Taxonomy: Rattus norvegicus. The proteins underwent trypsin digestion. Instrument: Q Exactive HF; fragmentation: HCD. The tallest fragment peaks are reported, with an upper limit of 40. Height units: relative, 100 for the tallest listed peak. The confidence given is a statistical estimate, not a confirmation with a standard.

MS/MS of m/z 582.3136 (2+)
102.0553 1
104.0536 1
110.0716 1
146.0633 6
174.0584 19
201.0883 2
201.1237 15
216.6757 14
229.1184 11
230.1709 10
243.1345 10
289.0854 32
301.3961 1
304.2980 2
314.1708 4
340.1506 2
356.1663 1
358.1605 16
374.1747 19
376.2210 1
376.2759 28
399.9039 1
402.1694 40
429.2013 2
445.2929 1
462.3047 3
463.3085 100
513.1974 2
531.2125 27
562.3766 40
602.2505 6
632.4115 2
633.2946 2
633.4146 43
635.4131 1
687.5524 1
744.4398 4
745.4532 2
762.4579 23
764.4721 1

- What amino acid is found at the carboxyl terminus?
  The residue is lysine (K).

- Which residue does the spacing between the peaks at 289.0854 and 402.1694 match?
  A residue mass of 113.0841, that of leucine or isoleucine (L/I), matches the observed gap of 113.0840.

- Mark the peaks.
    102.0553 imm. E
  104.0536 imm. M
  146.0633 a1+
  174.0584 b1+
  201.0883 internal-EA
  201.1237 internal-DL-CO
  229.1184 internal-DL
  230.1709 cleaved tag
  243.1345 internal-LE
  289.0854 b2+
  314.1708 internal-LEA
  340.1506 internal-DLE-H2O
  358.1605 internal-DLE
  374.1747 a3+
  376.2759 y1+
  402.1694 b3+
  429.2013 internal-DLEA
  445.2929 y2-H2O+
  463.3085 y2+
  513.1974 b4-H2O+
  531.2125 b4+
  562.3766 y3+
  602.2505 b5+
  633.4146 y4+
  744.4398 y5-H2O+
  762.4579 y5+

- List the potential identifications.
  {"[Acetyl]-MDLEAVSK[TMT6plex]": "99%"}

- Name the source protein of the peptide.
  Phosphoacetylglucosamine mutase (Pgm3, A6I1U8), residues 1 to 8.

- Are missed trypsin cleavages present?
  No missed cleavages.

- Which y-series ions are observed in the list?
  y1, y2, y3, y4 and y5.

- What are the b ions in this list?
  b1, b2, b3, b4 and b5.